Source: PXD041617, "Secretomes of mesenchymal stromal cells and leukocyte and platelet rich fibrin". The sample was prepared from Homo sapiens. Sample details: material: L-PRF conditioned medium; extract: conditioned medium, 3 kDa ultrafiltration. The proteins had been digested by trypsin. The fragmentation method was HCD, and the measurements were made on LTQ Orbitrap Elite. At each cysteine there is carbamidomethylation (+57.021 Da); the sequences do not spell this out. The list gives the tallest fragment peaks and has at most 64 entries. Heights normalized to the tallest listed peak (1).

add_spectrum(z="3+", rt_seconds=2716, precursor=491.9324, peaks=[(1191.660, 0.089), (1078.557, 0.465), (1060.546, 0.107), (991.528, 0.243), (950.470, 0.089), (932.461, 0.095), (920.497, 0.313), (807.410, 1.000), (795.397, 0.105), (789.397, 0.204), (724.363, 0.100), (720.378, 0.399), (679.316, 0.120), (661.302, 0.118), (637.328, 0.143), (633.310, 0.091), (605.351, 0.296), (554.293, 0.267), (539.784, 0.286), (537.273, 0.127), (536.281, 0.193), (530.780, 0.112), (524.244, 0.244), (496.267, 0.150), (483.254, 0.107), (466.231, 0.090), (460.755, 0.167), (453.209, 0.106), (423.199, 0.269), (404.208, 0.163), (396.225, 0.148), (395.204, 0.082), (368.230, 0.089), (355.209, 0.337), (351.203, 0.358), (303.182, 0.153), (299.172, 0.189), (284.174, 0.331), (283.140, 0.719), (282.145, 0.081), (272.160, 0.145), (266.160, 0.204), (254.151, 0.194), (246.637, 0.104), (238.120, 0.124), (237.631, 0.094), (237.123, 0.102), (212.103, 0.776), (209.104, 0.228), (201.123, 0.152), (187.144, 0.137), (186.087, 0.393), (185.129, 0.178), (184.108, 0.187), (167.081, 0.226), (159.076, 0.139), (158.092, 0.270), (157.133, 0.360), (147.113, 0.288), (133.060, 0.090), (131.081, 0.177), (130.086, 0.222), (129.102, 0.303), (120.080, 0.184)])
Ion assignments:
- 158.092: y1-NH3
- 303.182: y5++
- 395.204: y7-H2O++
- 396.225: b4-H2O
- 404.208: y7++
- 530.780: y9++
- 605.351: y5
- 720.378: y6
- 789.397: y7-H2O
- 807.410: y7
- 1060.546: y9
Possible peptides:
#1 LQTARPSDSQSKR (0.75)
#2 something unlisted (0.25)
Observed mass: 1472.775 Da